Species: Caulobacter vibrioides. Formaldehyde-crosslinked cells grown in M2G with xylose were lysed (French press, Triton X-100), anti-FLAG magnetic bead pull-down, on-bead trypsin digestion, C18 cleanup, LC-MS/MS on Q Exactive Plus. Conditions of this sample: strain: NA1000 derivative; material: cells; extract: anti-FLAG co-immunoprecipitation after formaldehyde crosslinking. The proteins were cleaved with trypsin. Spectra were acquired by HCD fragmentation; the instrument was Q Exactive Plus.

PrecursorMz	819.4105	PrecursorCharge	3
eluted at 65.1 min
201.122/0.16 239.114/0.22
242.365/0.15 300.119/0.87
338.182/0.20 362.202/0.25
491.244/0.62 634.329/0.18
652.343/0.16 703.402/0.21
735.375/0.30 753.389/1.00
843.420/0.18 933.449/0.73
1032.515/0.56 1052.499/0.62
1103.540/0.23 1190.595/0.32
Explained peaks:
- 362.202: y3
- 491.244: y4
- 703.402: y6
- 933.449: y8
- 1032.515: y9
- 1103.540: y10
- 1190.595: y11
- 239.114: b2
- 338.182: b3
- 652.343: b6
- 753.389: b7
- 1052.499: b10
- 843.420: y16-18^2
- 634.329: b6-18
- 735.375: b7-18
- 201.122: SL internal
- 300.119: PSD internal
Possible identities:
1. THVNSLTPSDITSAVDDIVENTK (99%)
Modified residues: none
Calculated monoisotopic mass: 2455.2078 Da
Error: +0.7 ppm
Share of listed intensity explained: 98%
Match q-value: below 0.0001
Source protein: DUF883 domain-containing protein (CCNA_03579, A0A0H3CDR1)
Position in protein: 2-24
Precursor neutral mass: 2455.210 Da
Stretches of unproven order: T1-H2, N4-L6, P8-D10, I11-T12, I18-V19, N21-K23